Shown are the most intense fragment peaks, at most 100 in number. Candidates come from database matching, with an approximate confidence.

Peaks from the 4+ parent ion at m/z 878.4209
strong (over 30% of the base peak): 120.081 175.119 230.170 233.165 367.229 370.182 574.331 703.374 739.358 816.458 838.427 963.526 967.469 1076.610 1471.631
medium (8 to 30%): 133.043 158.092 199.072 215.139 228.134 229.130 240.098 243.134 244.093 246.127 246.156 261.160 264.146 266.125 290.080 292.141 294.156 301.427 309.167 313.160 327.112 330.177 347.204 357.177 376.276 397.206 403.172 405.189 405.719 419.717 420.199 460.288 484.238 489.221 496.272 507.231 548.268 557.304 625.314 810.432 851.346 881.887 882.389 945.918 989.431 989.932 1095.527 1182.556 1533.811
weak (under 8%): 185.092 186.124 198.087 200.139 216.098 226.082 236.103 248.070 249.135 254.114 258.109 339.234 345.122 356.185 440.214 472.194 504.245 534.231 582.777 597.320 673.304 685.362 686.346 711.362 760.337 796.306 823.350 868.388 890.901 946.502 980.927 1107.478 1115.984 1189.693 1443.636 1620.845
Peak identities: 175.119 y1 +R, 246.156 y2 +A, 347.204 y3 +T, 460.288 y4 +L, 574.331 y5 +N, 703.374 y6 +E, 816.458 y7 +I, 963.526 y8 +F, 1076.610 y9 +L, 1189.693 y10 +I, 1533.811 y13 +PSC[Carbamidomethyl], 1620.845 y14 +S, 367.229 b1 +[TMT6plex]-H, 496.272 b2 +E, 625.314 b3 +E, 313.160 b3(2+), 739.358 b4 +N, 370.182 b4(2+), 838.427 b5 +V, 419.717 b5(2+), 967.469 b6 +E, 484.238 b6(2+), 1095.527 b7 +Q, 548.268 b7(2+), 1182.556 b8 +S, 1471.631 b10 +C[Carbamidomethyl]E, 881.887 b13(2+) +PGH, 945.918 b14(2+) +Q, 989.431 b15(2+) +S, 158.092 y1-NH3, 229.130 y2-NH3, 330.177 y3-NH3, 557.304 y5-NH3, 685.362 y6-H2O, 686.346 y6-NH3, 946.502 y8-NH3, 582.777 b8-H2O(2+), 980.927 b15-NH3(2+), 339.234 a1, 597.320 a3, 711.362 a4, 810.432 a5, 1443.636 a10, 185.092 internal-SP, 198.087 internal-QS-H2O, 200.139 internal-NL-CO, 215.139 internal-LT, 216.098 internal-QS, 226.082 internal-EN-H2O, 228.134 internal-NL, 233.165 internal-LF-CO, 240.098 internal-EQ-H2O, 243.134 internal-IE, 244.093 internal-EN, 248.070 internal-SC[Carbamidomethyl], 258.109 internal-EQ, 261.160 internal-LF, 266.125 internal-HQ, 290.080 internal-C[Carbamidomethyl]E, 292.141 internal-PGH, 327.112 internal-PSC[Carbamidomethyl]-H2O, 345.122 internal-PSC[Carbamidomethyl], 357.177 internal-VEQ, 420.199 internal-PGHQ, 504.245 internal-FIEN, 507.231 internal-PGHQS, 120.081 immonium F, 133.043 immonium C(cam), 230.170 tag ion, 882.389 b13(2+) iso1, 989.932 b15(2+) iso1
Proposed sequence: [TMT6plex]-HEENVEQSC[Carbamidomethyl]EPGHQSPSC[Carbamidomethyl]ILFIENLTAR
ID confidence: 99%
PTMs: a TMT 6/10/11-plex tag on the N-terminus, carbamidomethylation on C9 and carbamidomethylation on C18 | Precursor error: +1.1 ppm | Explained intensity: 86% | Bonds covered: 22 of 27 | From protein: Semaphorin-7A (Sema7a, Q9QUR8) | Location: 577-604 | Measured neutral mass: 3509.654 Da | Order taken from the database: C9-E10, P11-H13, P16-C18

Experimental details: In terms of species, the sample is from Mus musculus. Recorded for this sample: run type: fraction series; material: hippocampus; time: 12 months of age; extract: RIPA-insoluble fraction (8 M urea, 2% SDS); tmt mix: wild type and N40K transgenic; fraction: 36. Protein digestion was performed with trypsin. Fragmentation by HCD; spectra measured on Q Exactive HF.